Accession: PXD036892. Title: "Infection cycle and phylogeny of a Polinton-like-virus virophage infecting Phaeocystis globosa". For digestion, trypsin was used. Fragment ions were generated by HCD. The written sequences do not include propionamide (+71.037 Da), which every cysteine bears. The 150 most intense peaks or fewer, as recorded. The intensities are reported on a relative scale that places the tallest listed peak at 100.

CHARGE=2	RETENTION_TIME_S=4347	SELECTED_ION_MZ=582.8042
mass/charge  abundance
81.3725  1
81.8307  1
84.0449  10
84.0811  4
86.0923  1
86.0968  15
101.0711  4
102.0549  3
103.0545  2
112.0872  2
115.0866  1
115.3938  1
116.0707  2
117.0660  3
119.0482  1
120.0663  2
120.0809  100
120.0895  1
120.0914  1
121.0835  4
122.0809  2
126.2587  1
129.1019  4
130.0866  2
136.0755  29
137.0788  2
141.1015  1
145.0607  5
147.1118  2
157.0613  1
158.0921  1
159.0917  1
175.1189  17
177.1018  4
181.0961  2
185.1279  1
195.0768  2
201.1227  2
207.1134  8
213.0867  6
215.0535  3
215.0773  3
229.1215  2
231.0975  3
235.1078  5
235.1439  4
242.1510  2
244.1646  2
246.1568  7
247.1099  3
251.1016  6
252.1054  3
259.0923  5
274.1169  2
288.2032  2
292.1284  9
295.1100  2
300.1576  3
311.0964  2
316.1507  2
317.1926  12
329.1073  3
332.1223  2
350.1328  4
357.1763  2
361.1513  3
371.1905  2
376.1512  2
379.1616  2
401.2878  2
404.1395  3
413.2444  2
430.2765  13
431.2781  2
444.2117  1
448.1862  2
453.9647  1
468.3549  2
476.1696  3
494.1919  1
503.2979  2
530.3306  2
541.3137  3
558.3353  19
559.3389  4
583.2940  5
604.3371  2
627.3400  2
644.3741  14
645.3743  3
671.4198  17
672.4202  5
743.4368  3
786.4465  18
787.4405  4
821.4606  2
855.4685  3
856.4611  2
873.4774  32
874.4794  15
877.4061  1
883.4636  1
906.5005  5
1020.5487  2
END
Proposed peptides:
* SGFSDLQIAAR (firm)
Modified residues: none
Calculated mass: 1163.5935 Da
Precursor mass error: +0.3 ppm
Matched intensity: 66%
Cleavages seen: 9 of 10
Peak labels: 175.1189 y1, 246.1568 y2, 317.1926 y3, 430.2765 y4, 558.3353 y5, 671.4198 y6, 786.4465 y7, 873.4774 y8, 1020.5487 y9, 145.0607 b2, 292.1284 b3, 379.1616 b4, 494.1919 b5, 158.0921 y1-NH3, 541.3137 y5-NH3, 855.4685 y8-H2O, 856.4611 y8-NH3, 274.1169 b3-H2O, 361.1513 b4-H2O, 117.0660 a2, 185.1279 int(IA), 207.1134 int(FS-CO), 235.1078 int(FS), 242.1510 int(LQ), 316.1507 int(SDL), 332.1223 int(FSD-H2O), 350.1328 int(FSD), 357.1763 int(DLQ), 444.2117 int(SDLQ), 84.0449 immonium Q-NH3, 86.0968 immonium L/I, 101.0711 immonium Q, 112.0872 immonium R-NH3, 120.0809 immonium F, 121.0835 immonium F+i, 431.2781 y4+i, 559.3389 y5+i, 672.4202 y6+i, 874.4794 y8+i